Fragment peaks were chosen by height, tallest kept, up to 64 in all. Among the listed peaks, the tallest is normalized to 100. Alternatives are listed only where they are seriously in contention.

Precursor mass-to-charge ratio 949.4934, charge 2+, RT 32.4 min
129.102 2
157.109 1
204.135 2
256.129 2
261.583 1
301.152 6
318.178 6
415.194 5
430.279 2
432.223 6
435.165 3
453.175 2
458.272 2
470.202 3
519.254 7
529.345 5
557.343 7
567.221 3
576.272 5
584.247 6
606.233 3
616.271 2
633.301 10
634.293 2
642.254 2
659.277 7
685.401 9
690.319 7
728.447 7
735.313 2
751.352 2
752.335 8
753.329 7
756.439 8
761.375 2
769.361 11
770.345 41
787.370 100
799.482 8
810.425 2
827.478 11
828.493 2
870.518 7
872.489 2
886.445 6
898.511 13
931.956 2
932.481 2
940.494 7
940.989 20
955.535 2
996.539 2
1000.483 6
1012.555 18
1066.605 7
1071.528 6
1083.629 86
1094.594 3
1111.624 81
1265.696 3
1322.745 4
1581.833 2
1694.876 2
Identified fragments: y(9) (787.370), a(12) (1083.629), b(12) (1111.624), y(9)-NH3 (770.345), parent-NH3++ (940.989), b(11) (1012.555), b(9) (898.511), y(9)-H2O (769.361), b(8) (827.478), y(7) (633.301), b(6) (685.401), a(8) (799.482), b(7) (756.439), parent-H2O++ (940.494), b(5) (557.343), y(8) (690.319), y(5) (519.254), a(7) (728.447), a(9) (870.518), y(12) (1000.483), y(3)-NH3 (301.152), y(13) (1071.528), y(3) (318.178), y(4) (432.223), y(10) (886.445), a(5) (529.345), y(4)-NH3 (415.194), y(6) (576.272), int(PGGGSN) (470.202), b(12)-NH3 (1094.594), b(14) (1265.696), b(4) (458.272), b(10) (955.535), y(7)-NH3 (616.271), y(1)-H2O (129.102), b(19) (1694.876), a(4) (430.279), y(2) (204.135)
Suggested sequence: RTSIVQAAAGGVPGGGSNNGK (0.99)
PTMs: none
Molecular formula: C77H132N28O28
Monoisotopic mass: 1896.9766 Da
Explained intensity: 88%
Bond coverage: 16 of 20
Order taken from the database: R1-I4, G20-K21

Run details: Species sampled: Homo sapiens. The fragmentation method was HCD.